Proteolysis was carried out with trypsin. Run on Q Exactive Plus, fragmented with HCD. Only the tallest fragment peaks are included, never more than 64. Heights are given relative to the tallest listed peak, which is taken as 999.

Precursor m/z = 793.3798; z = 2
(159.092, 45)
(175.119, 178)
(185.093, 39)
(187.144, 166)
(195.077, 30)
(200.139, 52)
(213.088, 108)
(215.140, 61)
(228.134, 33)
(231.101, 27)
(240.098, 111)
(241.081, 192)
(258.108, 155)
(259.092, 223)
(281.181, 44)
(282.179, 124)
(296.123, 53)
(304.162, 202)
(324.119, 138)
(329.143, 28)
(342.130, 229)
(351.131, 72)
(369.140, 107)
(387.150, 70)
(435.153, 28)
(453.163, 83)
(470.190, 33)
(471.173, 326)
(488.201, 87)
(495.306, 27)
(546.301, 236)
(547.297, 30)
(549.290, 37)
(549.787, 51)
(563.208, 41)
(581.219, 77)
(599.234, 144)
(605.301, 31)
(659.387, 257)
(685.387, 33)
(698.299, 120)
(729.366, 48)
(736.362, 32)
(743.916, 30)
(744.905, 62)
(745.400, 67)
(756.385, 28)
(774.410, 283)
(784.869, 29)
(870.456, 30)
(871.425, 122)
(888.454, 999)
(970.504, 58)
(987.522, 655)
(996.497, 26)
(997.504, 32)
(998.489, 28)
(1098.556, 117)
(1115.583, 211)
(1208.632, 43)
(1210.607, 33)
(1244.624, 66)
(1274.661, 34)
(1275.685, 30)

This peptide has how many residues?
It has 12 residues.

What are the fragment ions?
175.119 y1 +R, 304.162 y2 +E, 546.301 y3 +K(+114.04), 659.387 y4 +L, 774.410 y5 +D, 888.454 y6 +N, 987.522 y7 +V, 1115.583 y8 +Q, 1244.624 y9 +E, 213.088 b2 +(-17.03)-QT, 342.130 b3 +E, 471.173 b4 +E, 599.234 b5 +Q, 698.299 b6 +V, 871.425 y6-17, 970.504 y7-17, 1098.556 y8-17, 549.290 y8-18^2, 195.077 b2-18, 324.119 b3-18, 453.163 b4-18, 581.219 b5-18, 185.093 a2, 784.869 prec-17^2, 200.139 int QV-28, 228.134 int QV, 240.098 int EQ-18, 241.081 int EE-18, 258.108 int EQ, 259.092 int EE, 329.143 int VND, 369.140 int EEQ-18, 387.150 int EEQ, 488.201 int TEEQ

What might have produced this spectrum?
(-17.03)-QTEEQVNDLK(+114.04)ER
Chance of being right: 99%

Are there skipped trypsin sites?
None were missed.

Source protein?
Nucleoprotein TPR (TPR, P12270), residues 943 to 954.

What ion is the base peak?
m/z 888.454 corresponds to y6, i.e. the last 6 residues (NDLKER), charge 1+.